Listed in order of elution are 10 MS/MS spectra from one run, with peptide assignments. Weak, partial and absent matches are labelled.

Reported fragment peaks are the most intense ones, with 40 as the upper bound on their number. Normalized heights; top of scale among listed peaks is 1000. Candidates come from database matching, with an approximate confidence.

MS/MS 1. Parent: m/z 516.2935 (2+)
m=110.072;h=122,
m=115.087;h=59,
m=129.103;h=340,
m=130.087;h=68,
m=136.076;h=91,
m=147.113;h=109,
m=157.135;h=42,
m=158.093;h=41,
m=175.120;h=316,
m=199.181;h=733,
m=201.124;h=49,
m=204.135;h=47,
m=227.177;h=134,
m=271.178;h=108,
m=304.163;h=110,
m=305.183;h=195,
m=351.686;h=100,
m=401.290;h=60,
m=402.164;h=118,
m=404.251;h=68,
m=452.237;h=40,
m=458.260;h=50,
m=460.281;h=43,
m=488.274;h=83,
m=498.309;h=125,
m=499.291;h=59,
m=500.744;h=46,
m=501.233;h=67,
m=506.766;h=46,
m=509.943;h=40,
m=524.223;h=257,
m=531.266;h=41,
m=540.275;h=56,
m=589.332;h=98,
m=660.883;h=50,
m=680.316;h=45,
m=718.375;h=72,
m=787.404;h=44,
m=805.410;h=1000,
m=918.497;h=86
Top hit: LISENAVTGK
Probability: 50%
Alternative assignments: IISENAVTGK, 50%
Leucine and isoleucine cannot be told apart here.
Peaks accounted for, taking the likeliest candidate: y1-H2O (129.103), y1-NH3 (130.087), y1 (147.113), a2 (199.181), IS internal (201.124), y2 (204.135), b2 (227.177), y3 (305.183), SENA internal (402.164), y4 (404.251), y5-NH3 (458.260), y6 (589.332), y7 (718.375), y8-H2O (787.404), y8 (805.410), y9 (918.497)

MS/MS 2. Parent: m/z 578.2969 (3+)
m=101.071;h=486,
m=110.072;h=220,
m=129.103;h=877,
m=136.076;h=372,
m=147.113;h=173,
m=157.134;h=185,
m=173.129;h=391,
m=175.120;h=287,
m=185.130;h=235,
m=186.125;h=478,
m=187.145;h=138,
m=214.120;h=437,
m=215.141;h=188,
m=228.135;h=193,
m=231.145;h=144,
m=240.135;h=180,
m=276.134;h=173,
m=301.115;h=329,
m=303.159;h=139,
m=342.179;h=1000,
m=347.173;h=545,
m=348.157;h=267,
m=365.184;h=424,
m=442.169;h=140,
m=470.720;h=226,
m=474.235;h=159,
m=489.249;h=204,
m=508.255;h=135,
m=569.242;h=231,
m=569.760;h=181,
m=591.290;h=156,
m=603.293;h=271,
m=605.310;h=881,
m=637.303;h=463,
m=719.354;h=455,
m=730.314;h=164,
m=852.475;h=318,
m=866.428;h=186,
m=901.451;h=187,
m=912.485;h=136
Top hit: LAEKW[Oxidation]EQINPTTMR
Probability: 35%
Alternative assignments: something else, 65%
Peaks accounted for: immonium Q (101.071), a2 (157.134), y1 (175.120), b2 (185.130), y5 2+ (303.159), y4 (508.255), y5 (605.310), y10-H2O 2+ (637.303), y6 (719.354), b7 (901.451)

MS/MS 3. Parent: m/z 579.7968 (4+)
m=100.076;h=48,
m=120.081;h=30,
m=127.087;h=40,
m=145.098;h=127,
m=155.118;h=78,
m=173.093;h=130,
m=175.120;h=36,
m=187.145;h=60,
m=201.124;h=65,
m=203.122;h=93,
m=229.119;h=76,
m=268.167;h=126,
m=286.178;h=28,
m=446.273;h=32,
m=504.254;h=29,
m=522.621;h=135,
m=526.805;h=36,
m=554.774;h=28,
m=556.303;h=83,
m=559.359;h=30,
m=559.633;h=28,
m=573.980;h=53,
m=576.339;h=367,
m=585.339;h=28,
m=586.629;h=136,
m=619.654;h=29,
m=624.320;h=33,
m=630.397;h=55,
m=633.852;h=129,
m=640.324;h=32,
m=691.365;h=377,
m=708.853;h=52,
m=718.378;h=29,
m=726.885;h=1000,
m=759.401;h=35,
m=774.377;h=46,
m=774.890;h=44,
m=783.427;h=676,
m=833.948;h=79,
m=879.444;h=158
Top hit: VMDIVPLMHSLGNFHHSQPR via the M+1 peak
Probability: 90%
Elemental formula: C102H159N31O27S2 | Explained intensity: 14%
Peaks accounted for: immonium F (120.081), y1 (175.120), a2 (203.122), y15 3+ (586.629), y16 3+ (619.654), y5 (624.320), y11 2+ (640.324), y12 2+ (708.853), y13 2+ (774.377), y15 2+ (879.444)

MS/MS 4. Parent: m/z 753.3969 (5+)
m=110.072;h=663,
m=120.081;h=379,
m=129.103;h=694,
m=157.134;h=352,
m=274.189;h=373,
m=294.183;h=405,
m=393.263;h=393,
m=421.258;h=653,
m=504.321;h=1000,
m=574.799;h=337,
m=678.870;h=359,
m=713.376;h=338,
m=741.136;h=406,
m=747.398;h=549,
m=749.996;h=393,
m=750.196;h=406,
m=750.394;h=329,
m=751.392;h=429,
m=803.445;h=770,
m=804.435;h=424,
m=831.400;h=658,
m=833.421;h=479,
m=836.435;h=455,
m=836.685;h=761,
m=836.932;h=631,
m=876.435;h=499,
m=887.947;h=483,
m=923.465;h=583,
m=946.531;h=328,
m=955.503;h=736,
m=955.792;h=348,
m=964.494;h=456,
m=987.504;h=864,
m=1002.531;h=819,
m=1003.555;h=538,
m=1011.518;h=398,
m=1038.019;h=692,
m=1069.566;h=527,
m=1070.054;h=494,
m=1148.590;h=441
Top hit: AVLHPVDAPPAEWKNPLDAFTHTLEH[Oxidation]ERLVTSR
Probability: 25%
Alternative assignments: AVLHPVDAPPAEWKNPLDAFTH[Oxidation]TLEHERLVTSR, 5%; something else, 70%
The site of the modification is ambiguous.
Peaks accounted for, taking the likeliest candidate: immonium H (110.072), immonium F (120.081), a4 (393.263), b4 (421.258), y11 2+ (678.870), y18 3+ (713.376), y12 2+ (747.398), parent-NH3 5+ (749.996), parent-NH3 5+ isotope (750.196), parent-NH3 5+ 2nd isotope (750.394), y19 3+ (751.392), b8 (803.445), b15-H2O 2+ (804.435), y16 2+ (964.494), y25 3+ (987.504), b19-H2O 2+ (1002.531), b19 2+ (1011.518), y18 2+ (1069.566)

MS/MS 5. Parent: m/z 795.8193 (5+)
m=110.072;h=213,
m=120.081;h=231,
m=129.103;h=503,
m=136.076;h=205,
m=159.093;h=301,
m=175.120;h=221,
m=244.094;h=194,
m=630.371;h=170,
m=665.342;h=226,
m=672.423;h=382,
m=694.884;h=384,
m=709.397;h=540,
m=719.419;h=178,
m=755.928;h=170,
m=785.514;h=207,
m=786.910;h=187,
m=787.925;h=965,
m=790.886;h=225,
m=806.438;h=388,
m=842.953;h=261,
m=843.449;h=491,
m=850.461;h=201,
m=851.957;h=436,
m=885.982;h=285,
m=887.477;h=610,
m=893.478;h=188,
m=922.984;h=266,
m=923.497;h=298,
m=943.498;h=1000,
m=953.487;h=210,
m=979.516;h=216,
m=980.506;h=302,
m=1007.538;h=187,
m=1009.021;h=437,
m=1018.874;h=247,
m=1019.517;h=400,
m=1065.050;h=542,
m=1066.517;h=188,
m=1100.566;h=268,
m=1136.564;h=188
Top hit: KYNVTLSLGDGLRPGAGADAGDAAQWEEVM[Oxidation]VLGQLAKR via the M+2 peak
Probability: 85%
Alternative assignments: something else, 15%
Elemental formula: C172H278N50O56S | Explained intensity: 73%
Peaks accounted for: immonium Y (136.076), immonium W (159.093), y1 (175.120), GAD internal (244.094), y11 2+ (630.371), y6 (672.423), y12 2+ (694.884), b13 2+ (709.397), b6 (719.419), y13-CH4SO 2+ (755.928), y7 (785.514), y13 2+ (787.925), b7 (806.438), y14-H2O 2+ (842.953), y14-NH3 2+ (843.449), b17 2+ (850.461), y14 2+ (851.957), b18 2+ (885.982), y15 2+ (887.477), y16 2+ (922.984), b19 2+ (943.498), y17 2+ (980.506), b21 2+ (1007.538), y18 2+ (1009.021), b22 2+ (1065.050), b23 2+ (1100.566)

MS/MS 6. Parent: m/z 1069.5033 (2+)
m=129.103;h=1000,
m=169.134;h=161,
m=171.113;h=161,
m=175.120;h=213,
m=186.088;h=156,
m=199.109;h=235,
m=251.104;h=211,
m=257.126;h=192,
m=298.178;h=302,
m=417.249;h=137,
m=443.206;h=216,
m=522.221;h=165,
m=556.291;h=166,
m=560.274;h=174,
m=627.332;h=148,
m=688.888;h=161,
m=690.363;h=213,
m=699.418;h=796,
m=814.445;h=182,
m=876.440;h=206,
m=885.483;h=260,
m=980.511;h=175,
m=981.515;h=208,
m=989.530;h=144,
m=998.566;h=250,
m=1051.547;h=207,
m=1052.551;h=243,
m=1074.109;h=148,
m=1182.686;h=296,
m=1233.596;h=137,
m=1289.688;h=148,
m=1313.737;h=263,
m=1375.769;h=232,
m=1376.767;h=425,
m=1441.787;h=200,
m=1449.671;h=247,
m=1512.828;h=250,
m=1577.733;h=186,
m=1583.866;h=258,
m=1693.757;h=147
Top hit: TPVFDGASEEDIWSWIER via the M+1 peak
Probability: 99%
Elemental formula: C97H137N23O32 | Explained intensity: 24%
Peaks accounted for: a2 (171.113), y1 (175.120), b2 (199.109), b3 (298.178), y3 (417.249), b5 (560.274), y5 (690.363), y6 (876.440), y7 (989.530), y9 (1233.596), y11 (1449.671), y13 (1577.733)

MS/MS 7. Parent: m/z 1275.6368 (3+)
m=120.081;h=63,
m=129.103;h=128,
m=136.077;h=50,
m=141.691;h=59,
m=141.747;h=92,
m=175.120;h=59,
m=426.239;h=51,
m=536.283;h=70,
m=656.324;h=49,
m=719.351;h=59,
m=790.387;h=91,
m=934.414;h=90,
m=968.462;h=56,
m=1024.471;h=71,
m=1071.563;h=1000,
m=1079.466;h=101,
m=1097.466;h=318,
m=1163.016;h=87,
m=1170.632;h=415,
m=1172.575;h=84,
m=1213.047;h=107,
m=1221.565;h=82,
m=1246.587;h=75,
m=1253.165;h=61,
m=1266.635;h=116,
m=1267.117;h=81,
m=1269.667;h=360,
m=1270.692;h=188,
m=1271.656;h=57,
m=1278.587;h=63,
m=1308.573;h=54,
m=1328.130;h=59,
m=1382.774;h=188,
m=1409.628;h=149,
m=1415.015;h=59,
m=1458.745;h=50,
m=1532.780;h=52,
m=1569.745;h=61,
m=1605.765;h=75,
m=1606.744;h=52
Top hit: TGWVEHNDGTPNTPVTQTEYDVLVVPALAAWESAR via the M+1 peak
Probability: 85%
Alternative assignments: TGWVEHNDGTPNTPVTQ[Deamidated]TEYDVLVVPALAAWESAR, 5%
The 1 Da shift has two readings: isotope or deamidation.
Elemental formula: C170H255N45O56 | Explained intensity: 63%
Peaks accounted for, taking the likeliest candidate: immonium Y (136.077), y1 (175.120), PVTQ internal (426.239), y10 2+ (536.283), PVTQTE internal (656.324), y6 (719.351), y7 (790.387), b18 2+ (968.462), b19-NH3 2+ (1024.471), y10 (1071.563), b10-H2O (1079.466), b10 (1097.466), b21-H2O 2+ (1163.016), y11 (1170.632), b22-NH3 2+ (1213.047), b22 2+ (1221.565), b12 (1308.573), y13 (1382.774), b13 (1409.628), b15 (1605.765)

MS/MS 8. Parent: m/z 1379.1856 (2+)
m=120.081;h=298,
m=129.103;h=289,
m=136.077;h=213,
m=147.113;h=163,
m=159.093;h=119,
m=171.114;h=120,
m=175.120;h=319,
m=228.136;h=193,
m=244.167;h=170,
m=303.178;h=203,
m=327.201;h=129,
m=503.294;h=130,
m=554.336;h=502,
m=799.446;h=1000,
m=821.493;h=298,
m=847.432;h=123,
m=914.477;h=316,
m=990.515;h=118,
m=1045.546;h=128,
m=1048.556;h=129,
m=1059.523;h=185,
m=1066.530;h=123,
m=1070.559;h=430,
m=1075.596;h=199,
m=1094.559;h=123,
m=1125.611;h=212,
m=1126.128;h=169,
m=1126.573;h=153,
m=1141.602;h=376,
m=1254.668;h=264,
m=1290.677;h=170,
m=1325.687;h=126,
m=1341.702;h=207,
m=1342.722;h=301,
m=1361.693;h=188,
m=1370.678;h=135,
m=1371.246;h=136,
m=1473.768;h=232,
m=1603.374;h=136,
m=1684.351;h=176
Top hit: INVYNMSYDALMSLAGVDPQATVQR via the M+1 peak
Probability: 85%
Alternative assignments: something else, 15%
Elemental formula: C119H190N32O39S2 | Explained intensity: 42%
Peaks accounted for: immonium Y (136.077), y1 (175.120), b2 (228.136), y2 (303.178), b3 (327.201), y4 (503.294), y7 (799.446), y8 (914.477), y10 (1070.559), y11 (1141.602), y12 (1254.668), y13 (1341.702)

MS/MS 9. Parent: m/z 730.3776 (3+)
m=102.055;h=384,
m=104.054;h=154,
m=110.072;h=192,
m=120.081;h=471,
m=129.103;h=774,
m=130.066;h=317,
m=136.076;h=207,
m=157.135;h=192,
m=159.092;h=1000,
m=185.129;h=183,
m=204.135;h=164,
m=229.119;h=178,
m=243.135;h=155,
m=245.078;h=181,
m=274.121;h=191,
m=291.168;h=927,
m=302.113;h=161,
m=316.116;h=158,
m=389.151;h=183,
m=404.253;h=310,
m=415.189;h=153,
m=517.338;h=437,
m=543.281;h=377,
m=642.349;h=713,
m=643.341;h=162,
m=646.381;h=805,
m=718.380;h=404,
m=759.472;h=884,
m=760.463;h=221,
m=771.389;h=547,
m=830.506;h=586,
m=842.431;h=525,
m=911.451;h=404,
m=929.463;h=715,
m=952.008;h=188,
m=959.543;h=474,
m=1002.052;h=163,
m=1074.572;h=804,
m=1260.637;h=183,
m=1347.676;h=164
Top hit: KN[Deamidated]GELVEASWDEALELISGK
Probability: 85%
Alternative assignments: KN[Deamidated]GELVEASWDEAIELISGK, 5%
Leucine and isoleucine cannot be told apart here.
Elemental formula: C96H153N23O35 | Explained intensity: 82%
Peaks accounted for, taking the likeliest candidate: immonium E (102.055), y1-H2O (129.103), AL-CO internal (157.135), immonium W (159.092), AL internal (185.129), y2 (204.135), VE internal (229.119), EL internal (243.135), DE internal (245.078), SW internal (274.121), y3 (291.168), WD internal (302.113), DEA internal (316.116), SWD internal (389.151), y4 (404.253), y5 (517.338), b5 (543.281), b6 (642.349), y6 (646.381), y7 (759.472), b7 (771.389), y8 (830.506), b8 (842.431), b9-H2O (911.451), b9 (929.463), y9 (959.543), y10 (1074.572), y12 (1347.676)

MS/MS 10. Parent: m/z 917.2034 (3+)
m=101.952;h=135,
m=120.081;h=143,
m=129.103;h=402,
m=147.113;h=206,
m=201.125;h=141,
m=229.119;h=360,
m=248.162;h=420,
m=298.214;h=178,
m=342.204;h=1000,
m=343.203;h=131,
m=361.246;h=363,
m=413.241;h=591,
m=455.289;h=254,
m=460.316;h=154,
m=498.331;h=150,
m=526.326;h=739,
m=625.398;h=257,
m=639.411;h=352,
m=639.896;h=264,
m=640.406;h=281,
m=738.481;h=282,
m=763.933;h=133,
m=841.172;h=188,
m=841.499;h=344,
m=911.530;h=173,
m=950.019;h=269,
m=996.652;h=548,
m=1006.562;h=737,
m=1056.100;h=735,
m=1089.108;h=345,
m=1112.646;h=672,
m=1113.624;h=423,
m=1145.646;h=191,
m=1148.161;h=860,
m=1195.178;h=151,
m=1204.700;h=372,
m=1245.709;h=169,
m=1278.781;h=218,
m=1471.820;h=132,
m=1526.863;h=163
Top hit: LDILALVLEDKPEPNAPLVNIVLTK, carrying a sodium ion in place of a proton (+21.982 Da) at an undetermined site
Probability: 90%
Peaks accounted for: y1-H2O (129.103), y1 (147.113), a2 (201.125), b2 (229.119), y2 (248.162), ILA internal (298.214), b3 (342.204), y3 (361.246), DILA internal (413.241), b4 (455.289), y4 (460.316), a5 (498.331), b5 (526.326), b6 (639.411), y12 2+ (639.896), b7 (738.481), parent-NH3 3+ (911.530), y17 2+ (950.019), y9 (996.652), y18 2+ (1006.562), y19 2+ (1056.100), b20 2+ (1089.108), y20 2+ (1112.646), b21 2+ (1145.646), y21 2+ (1148.161), b22 2+ (1195.178), y22 2+ (1204.700), b11 (1245.709), y12 (1278.781), b13 (1471.820)

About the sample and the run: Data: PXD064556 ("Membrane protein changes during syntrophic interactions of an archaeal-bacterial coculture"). Organisms in this study: Nitratidesulfovibrio vulgaris str. Hildenborough and Methanococcus maripaludis S2. Conditions of this sample: material: whole cells; medium: CCMA medium, anaerobic, 37 °C; time: stationary phase. Proteins were subjected to digestion with trypsin. How were the spectra acquired? On Orbitrap Exploris 480, using HCD.